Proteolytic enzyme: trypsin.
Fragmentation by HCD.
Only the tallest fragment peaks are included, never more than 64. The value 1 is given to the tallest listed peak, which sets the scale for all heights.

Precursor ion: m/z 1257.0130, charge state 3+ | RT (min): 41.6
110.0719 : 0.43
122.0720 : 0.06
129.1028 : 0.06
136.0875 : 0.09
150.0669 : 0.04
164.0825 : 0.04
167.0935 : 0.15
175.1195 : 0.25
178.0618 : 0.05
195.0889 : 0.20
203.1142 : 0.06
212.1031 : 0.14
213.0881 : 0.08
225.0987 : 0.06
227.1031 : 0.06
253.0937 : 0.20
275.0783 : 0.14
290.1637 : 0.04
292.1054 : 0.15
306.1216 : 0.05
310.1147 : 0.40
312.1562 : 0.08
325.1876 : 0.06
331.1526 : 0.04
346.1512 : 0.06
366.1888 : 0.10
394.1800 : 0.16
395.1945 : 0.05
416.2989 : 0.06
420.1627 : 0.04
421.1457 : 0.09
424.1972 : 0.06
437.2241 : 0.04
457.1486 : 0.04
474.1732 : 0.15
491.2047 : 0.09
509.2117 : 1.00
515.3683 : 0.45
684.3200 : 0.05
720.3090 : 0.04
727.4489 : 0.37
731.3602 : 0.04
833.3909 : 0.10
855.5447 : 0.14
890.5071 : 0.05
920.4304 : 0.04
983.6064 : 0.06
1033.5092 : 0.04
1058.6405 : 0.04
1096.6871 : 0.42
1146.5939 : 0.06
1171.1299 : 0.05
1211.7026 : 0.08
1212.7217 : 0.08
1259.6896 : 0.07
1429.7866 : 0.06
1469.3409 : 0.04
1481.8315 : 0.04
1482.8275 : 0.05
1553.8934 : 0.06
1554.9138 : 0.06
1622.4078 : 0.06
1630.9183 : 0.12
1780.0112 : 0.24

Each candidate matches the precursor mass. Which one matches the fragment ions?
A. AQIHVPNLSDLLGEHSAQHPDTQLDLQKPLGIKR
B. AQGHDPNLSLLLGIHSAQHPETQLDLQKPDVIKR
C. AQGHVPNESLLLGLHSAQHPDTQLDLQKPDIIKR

B (AQGHDPNLSLLLGIHSAQHPETQLDLQKPDVIKR).

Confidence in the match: 0.99
Peaks accounted for:
Imm-H 110.0719
int(GH-CO) 167.0935
y1 175.1195
int(GH) 195.0889
int(PN) 212.1031
int(DP) 213.0881
int(HS) 225.0987
int(PE) 227.1031
int(HD) 253.0937
int(GHD) 310.1147
int(PDV) 312.1562
int(PNL) 325.1876
a4 366.1888
b4 394.1800
y3 416.2989
int(HSAQ) 424.1972
b5-H2O 491.2047
b5 509.2117
y4 515.3683
int(PETQLD) 684.3200
b7 720.3090
y6 727.4489
b8 833.3909
y7 855.5447
y15 2+ 890.5071
b9 920.4304
y8 983.6064
b10 1033.5092
y9 1096.6871
b11 1146.5939
y10 1211.7026
b12 1259.6896
b14 1429.7866
y13 1553.8934
y29-NH3 2+ 1622.4078
y29 2+ 1630.9183
y15 1780.0112